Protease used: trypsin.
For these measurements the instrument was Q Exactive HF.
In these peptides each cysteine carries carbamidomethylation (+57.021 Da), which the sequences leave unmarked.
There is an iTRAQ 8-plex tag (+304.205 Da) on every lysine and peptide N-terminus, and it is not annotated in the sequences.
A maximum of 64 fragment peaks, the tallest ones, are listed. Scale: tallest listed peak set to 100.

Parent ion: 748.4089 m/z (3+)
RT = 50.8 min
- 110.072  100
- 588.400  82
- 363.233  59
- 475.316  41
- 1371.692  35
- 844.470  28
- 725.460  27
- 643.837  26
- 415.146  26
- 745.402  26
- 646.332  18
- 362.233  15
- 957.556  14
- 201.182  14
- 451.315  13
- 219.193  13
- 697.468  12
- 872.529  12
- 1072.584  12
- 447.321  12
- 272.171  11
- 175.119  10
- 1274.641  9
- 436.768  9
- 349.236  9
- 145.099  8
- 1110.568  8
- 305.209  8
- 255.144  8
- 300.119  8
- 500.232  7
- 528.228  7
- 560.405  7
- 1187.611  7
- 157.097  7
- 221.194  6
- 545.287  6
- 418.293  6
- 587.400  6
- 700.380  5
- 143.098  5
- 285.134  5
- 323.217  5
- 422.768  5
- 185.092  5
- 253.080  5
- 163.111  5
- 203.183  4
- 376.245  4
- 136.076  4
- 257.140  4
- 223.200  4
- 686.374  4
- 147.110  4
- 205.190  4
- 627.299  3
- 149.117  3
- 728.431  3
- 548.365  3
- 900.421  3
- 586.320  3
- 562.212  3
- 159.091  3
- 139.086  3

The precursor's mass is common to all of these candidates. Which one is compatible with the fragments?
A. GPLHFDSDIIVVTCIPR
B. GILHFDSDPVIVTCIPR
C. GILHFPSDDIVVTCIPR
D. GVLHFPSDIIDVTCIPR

Candidate C.

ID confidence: firm
Fragment annotation: 175.119 y1 | 272.171 y2 | 545.287 y4 | 646.332 y5 | 745.402 y6 | 844.470 y7 | 957.556 y8 | 1072.584 y9 | 1187.611 y10 | 1274.641 y11 | 1371.692 y12 | 362.233 b1 | 475.316 b2 | 588.400 b3 | 725.460 b4 | 363.233 b4^2+ | 872.529 b5 | 436.768 b5^2+ | 586.320 b8^2+ | 643.837 b9^2+ | 700.380 b10^2+ | 255.144 y2-NH3 | 447.321 a2 | 560.405 a3 | 697.468 a4 | 157.097 internal PS-CO | 185.092 internal PS | 257.140 internal HF-CO | 285.134 internal HF | 300.119 internal PSD | 415.146 internal PSDD | 528.228 internal PSDDI | 627.299 internal PSDDIV | 110.072 H immonium